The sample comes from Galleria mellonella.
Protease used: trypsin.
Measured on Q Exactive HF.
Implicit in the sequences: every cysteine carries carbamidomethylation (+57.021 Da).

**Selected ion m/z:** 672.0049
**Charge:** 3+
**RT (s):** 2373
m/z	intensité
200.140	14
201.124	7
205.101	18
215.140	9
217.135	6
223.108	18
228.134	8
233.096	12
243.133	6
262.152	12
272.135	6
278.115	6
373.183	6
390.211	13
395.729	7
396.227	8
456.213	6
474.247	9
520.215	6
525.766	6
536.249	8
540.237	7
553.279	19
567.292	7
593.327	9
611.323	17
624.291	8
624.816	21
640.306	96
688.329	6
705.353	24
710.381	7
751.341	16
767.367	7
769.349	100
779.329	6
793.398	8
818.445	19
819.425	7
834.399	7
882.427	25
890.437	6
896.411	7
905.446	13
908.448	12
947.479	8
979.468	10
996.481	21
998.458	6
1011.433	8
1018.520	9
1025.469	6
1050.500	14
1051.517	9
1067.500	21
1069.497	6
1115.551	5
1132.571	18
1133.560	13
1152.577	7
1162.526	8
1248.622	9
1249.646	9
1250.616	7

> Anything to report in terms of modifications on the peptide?
None.

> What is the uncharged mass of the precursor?
Take the m/z, subtract 1.00728, multiply what remains by 3, and you get 2012.993 Da.

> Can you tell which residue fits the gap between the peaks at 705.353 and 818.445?
Subtraction gives 113.092, which matches the residue mass of leucine or isoleucine (L/I) (113.084).

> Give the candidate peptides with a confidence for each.
  IGKEYNIEANIESYTNR, probability 0.99

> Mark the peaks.
200.140 -> internal NI-CO; 215.140 -> internal IE-CO; 228.134 -> internal NI; 243.133 -> internal IE; 272.135 -> y2-NH3; 278.115 -> internal YN; 373.183 -> y3-NH3; 390.211 -> y3; 474.247 -> b8²⁺; 536.249 -> y4-NH3; 553.279 -> y4; 640.306 -> y5; 688.329 -> b6-NH3; 705.353 -> b6; 751.341 -> y6-H2O; 769.349 -> y6; 818.445 -> b7; 882.427 -> y7; 947.479 -> b8; 996.481 -> y8; 1018.520 -> b9; 1050.500 -> y9-NH3; 1067.500 -> y9; 1115.551 -> b10-NH3; 1132.571 -> b10

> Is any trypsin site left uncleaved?
1 found, after K3.

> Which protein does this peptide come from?
Hexamerin S (HexS, A0A3G1T1T9), residues 60 to 76.